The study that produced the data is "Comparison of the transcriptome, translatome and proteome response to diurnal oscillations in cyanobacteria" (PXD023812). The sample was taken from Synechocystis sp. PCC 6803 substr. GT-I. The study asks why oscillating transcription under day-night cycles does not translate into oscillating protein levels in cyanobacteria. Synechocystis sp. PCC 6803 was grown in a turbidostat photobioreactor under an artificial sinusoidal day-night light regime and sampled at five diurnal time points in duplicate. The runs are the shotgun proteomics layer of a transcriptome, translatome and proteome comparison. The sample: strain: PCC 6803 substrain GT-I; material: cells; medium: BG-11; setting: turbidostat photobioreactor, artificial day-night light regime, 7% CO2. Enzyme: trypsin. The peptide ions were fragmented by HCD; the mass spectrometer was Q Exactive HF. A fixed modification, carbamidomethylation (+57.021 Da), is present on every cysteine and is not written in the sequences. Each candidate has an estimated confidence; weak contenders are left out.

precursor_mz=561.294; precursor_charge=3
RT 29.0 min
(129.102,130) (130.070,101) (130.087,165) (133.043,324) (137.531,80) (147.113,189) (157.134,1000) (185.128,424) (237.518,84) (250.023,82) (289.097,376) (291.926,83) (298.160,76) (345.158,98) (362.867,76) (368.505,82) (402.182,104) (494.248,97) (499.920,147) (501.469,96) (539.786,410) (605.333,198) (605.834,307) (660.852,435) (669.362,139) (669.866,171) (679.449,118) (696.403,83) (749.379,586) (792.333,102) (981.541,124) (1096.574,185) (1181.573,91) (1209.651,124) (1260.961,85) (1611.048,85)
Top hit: ALCQLS(+27.99)PENRQPLK (40%) / something unlisted (60%)
Measured neutral mass: 1680.860 Da
Fragment assignments: 129.10: y1-H2O | 130.09: y1-NH3 | 133.04: imm(C(cam)) | 147.11: y1 | 157.13: a2 | 185.13: b2 | 289.10: int. CQ | 345.16: b3 | 402.18: int. LCQ | 499.92: y12+++ | 539.79: y9-H2O++ | 605.33: y10++ | 660.85: y11-NH3++ | 669.36: y11++ | 669.87: y11++ isotope | 749.38: y12++ | 981.54: y8 | 1096.57: y9 | 1209.65: y10